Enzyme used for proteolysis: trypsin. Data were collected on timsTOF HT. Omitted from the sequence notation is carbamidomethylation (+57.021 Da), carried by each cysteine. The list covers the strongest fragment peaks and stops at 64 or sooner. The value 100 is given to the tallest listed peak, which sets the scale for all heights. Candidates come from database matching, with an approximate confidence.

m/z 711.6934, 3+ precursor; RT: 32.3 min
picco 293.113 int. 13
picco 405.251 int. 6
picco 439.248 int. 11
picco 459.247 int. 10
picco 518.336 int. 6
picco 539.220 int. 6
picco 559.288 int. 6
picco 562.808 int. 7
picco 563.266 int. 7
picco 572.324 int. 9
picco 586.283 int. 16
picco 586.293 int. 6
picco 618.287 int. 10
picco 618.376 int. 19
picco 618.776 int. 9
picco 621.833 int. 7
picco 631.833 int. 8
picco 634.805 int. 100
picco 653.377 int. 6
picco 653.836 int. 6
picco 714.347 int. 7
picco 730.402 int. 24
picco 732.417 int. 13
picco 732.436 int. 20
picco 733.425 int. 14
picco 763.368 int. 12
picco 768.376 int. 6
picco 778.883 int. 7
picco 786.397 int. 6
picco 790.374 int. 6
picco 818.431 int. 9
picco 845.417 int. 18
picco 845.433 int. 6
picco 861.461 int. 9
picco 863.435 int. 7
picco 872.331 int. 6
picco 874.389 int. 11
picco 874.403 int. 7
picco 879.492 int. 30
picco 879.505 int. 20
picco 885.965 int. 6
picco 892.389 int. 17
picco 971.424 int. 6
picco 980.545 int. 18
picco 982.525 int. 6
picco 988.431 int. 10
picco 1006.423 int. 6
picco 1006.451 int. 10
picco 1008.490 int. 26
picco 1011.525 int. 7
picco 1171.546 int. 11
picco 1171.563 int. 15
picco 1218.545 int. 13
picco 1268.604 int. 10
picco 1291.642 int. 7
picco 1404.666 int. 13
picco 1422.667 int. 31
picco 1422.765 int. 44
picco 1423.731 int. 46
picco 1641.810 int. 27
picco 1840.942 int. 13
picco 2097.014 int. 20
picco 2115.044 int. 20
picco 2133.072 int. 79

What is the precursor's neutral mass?
The value is 2132.058 Da, the product of (m/z − 1.00728) and 3.

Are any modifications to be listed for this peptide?
None.

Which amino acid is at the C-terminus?
Lysine (K).

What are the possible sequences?
EYAKAEAENFTFNTIKEK
Probability: 99%
Competing matches: -

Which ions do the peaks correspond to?
b2 (293.113) | y5 (618.376) | b11-18^2 (618.776) | y6 (732.417) | b7 (763.368) | b8-18 (874.389) | y7 (879.492) | b8 (892.389) | y8 (980.545) | b9-18 (988.431) | b9 (1006.451) | y12-18 (1423.731) | y14 (1641.810) | y16 (1840.942)

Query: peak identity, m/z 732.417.
The peak at m/z 732.417 is assigned to y6, which represents the last 6 residues (NTIKEK), charge 1+.

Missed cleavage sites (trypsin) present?
After K4 and K16; 2 in total.

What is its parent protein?
Uncharacterized protein (D1632_13200, A0A3M7L9A7), residues 70 to 87.